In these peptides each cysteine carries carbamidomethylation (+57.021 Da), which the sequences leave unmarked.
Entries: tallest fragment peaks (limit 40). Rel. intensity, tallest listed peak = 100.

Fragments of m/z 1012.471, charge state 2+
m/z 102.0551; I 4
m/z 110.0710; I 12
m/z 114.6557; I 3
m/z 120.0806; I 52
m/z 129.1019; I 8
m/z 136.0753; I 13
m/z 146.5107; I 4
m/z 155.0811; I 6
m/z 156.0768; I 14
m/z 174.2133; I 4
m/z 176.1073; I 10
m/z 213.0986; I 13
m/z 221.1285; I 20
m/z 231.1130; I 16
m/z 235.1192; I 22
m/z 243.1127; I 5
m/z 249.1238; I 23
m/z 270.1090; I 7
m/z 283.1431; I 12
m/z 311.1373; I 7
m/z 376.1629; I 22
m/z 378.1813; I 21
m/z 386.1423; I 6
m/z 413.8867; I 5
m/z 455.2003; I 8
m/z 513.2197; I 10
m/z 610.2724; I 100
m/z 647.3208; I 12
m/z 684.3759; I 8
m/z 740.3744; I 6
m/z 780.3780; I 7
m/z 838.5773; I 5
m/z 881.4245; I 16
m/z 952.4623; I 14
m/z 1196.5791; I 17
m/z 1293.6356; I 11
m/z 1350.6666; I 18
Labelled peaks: none
First choice: no confident match
Measured neutral mass: 2022.927 Da

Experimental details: Protein cleavage by trypsin. Recorded on Orbitrap Fusion Lumos.